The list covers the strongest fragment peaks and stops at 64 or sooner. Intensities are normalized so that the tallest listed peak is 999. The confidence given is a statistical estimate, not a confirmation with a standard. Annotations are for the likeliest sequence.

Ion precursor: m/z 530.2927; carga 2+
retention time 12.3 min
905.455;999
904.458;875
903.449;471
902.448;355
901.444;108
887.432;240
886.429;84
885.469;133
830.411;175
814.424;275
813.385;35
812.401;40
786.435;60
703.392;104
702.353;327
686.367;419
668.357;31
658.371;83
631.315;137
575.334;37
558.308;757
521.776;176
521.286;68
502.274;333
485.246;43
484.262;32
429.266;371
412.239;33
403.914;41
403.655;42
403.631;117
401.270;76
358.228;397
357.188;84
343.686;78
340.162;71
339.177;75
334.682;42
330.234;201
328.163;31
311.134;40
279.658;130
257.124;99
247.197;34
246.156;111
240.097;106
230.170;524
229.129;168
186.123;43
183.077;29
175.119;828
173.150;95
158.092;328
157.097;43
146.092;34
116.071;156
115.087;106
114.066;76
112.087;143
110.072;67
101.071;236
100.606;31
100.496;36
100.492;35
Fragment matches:
175.119: y1 +R
246.156: y2 +A
502.274: y4 +QQ
631.315: y5 +E
702.353: y6 +A
358.228: b1 +[+229.1629]-Q
429.266: b2 +A
558.308: b3 +E
686.367: b4 +Q
814.424: b5 +Q
885.469: b6 +A
158.092: y1-NH3
229.129: y2-NH3
357.188: y3-NH3
484.262: y4-H2O
485.246: y4-NH3
412.239: b2-NH3
668.357: b4-H2O
330.234: a1
401.270: a2
658.371: a4
786.435: a5
521.286: prec-H2O(2+)
521.776: prec-NH3(2+)
257.124: internal QQ
328.163: internal QQA
101.071: immonium Q
112.087: immonium R-NH3
230.170: whole tag
Best match: [+229.1629]-QAEQQAR
Probability: 0.99
Next best: none in contention
Modifications: a TMT 6/10/11-plex tag on the N-terminus; Monoisotopic mass: 1058.5672 Da; Precursor error: +3.5 ppm; Backbone bonds with an ion: 6 of 6; Source protein: Transcription factor (Tfdp1, G3V8H9); Taxon: Rattus norvegicus; Measured neutral mass: 1058.571 Da; Residues whose order the peaks leave open: none

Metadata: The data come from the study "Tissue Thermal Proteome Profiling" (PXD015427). The sample derives from Rattus norvegicus. Peptides were generated by digestion with trypsin. The spectra come from Q Exactive, and fragmentation was by HCD.